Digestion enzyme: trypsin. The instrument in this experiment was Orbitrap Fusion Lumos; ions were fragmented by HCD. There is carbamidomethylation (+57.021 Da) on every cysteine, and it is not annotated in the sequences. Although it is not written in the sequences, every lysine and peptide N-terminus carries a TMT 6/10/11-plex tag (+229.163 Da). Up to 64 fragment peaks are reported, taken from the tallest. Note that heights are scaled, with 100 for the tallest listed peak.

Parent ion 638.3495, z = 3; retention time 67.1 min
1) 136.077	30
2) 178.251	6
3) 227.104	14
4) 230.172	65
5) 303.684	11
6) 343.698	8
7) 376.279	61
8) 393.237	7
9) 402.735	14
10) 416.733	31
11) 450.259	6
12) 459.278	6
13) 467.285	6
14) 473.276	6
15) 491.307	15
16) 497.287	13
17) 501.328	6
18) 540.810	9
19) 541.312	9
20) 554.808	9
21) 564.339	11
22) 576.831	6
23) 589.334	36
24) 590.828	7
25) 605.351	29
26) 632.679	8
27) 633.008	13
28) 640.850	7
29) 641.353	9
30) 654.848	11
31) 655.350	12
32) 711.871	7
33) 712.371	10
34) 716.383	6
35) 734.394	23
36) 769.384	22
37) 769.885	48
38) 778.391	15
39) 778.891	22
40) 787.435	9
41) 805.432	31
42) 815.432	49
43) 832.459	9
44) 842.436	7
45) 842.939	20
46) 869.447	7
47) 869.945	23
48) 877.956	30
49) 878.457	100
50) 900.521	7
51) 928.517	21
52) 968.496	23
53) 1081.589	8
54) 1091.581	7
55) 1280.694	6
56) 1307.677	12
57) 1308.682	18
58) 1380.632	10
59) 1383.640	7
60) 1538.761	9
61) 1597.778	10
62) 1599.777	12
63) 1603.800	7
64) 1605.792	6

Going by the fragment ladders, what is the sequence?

The precursor appears at m/z 638.3495 with charge 3+; its neutral mass is 1912.027 Da.

y ions, from the C-terminus, starting at water plus a proton (19.018):
y1 376.279: +357.261 = K(+229.16)
y2 491.307: +115.028 = D
y3 605.351: +114.044 = N
y4 734.394: +129.043 = E
y5 805.432: +71.038 = A
y6 968.496: +163.064 = Y
y7 1081.589: +113.093 = L/I
y9 1307.677: +226.088 = a gap, perhaps E + P
Delta mass, final y ion to intact peptide (MH+): 605.36 = an unresolved gap

Stepping through the b ions from the N-terminus, beginning from a proton (1.007):
b1 393.237: +392.230 = Y with the terminal +229.16
b2 450.259: +57.022 = G
b 832.459: +382.200 = an unresolved gap
b 1308.682: +476.223 = an unresolved gap
What remains between the final b ion and the whole peptide (MH+, less water)? 586.34 = an unresolved gap

Across the two ladders, b 450.259 to the complement of y 1307.677: 156.11 = R

What the steps support is YGR[gap 226.088]LYAENDK; they leave the rest open. L stands for leucine or isoleucine, which have the same mass.

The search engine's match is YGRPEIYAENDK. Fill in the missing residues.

226.088 Da is PE, whose residues add up to 226.095.
Calculated mass 1912.010 Da; observed 1912.027 Da.

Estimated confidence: confident, 99%
Fragment ions:
136.077 imm Y
227.104 internal PE
230.172 intact tag
303.684 b3^2
343.698 b4-NH3^2
376.279 y1
393.237 b1
416.733 b5^2
450.259 b2
473.276 b6^2
491.307 y2
554.808 b7^2
589.334 b3-NH3
605.351 y3
632.679 precursor-NH3^3
633.008 precursor-NH3^3 isotope
654.848 b9^2
655.350 b9^2 isotope
711.871 b10^2
712.371 b10^2 isotope
716.383 y4-H2O
734.394 y4
769.384 b11^2
805.432 y5
815.432 b5-NH3
832.459 b5
928.517 b6-NH3
968.496 y6
1081.589 y7
1091.581 b7-NH3
1280.694 a9
1307.677 y9
1308.682 b9